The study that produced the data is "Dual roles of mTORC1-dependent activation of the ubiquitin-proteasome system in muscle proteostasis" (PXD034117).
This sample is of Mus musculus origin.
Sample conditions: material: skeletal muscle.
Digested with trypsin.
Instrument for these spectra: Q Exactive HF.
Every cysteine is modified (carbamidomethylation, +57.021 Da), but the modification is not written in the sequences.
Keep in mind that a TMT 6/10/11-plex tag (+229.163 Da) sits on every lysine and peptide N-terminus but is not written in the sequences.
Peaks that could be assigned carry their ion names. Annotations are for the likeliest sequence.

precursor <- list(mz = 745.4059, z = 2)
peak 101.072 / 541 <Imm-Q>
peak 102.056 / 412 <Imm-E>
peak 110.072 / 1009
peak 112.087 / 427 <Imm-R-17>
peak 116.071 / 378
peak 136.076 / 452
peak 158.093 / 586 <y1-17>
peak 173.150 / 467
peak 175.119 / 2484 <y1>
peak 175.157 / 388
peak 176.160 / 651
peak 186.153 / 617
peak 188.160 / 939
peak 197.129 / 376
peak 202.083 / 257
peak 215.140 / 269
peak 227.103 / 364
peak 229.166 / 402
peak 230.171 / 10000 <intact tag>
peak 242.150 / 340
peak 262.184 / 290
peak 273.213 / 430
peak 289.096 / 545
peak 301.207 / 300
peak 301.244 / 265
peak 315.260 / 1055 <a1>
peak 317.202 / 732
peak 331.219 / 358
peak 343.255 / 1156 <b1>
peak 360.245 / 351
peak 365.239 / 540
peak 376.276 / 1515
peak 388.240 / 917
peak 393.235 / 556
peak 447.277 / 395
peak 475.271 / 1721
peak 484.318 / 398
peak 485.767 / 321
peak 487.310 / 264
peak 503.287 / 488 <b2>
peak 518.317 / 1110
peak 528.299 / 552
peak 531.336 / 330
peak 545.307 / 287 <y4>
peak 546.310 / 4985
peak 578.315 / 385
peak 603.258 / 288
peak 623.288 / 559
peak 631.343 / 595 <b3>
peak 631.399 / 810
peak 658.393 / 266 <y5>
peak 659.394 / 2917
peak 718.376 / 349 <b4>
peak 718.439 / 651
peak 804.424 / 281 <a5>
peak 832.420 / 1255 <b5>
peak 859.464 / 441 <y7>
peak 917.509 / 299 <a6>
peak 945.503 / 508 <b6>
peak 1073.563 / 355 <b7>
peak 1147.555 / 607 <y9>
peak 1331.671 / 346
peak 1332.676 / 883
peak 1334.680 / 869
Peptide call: ICQSNLQLER
Estimated probability: 99%
Also possible: none
Modified residues: only the fixed ones | Molecular formula: C59[13C]4H109N18[15N]O20S | Precursor error: +3.4 ppm | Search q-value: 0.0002 | Protein's organism: Mus musculus | Neutral mass: 1488.797 Da